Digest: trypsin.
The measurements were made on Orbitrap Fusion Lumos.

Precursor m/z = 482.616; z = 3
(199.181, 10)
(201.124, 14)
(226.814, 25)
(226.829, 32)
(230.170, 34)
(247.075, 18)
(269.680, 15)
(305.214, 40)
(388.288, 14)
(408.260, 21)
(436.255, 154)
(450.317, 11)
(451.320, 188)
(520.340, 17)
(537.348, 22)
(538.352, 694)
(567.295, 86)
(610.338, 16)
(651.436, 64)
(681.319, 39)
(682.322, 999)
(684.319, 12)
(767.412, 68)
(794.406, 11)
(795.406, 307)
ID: [TMTpro]-MMDLISK[TMTpro]
Confidence: almost certain
Next best: n/a
Theoretical neutral mass: 1444.8279 Da; Intensity explained: 92%; Backbone bonds with an ion: 6 of 6; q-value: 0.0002; Precursor neutral mass: 1444.826 Da; Order not fixed by the main ion series: none
Matched peaks: [(451.320, "y1+ +K[TMTpro]"), (538.352, "y2+ +S"), (269.680, "y2++"), (651.436, "y3+ +I"), (436.255, "b1+ +[TMTpro]-M"), (567.295, "b2+ +M"), (682.322, "b3+ +D"), (795.406, "b4+ +L"), (520.340, "y2-H2O+"), (408.260, "a1+"), (767.412, "a4+"), (201.124, "int(IS)"), (247.075, "int(MD)"), (305.214, "intact tag")]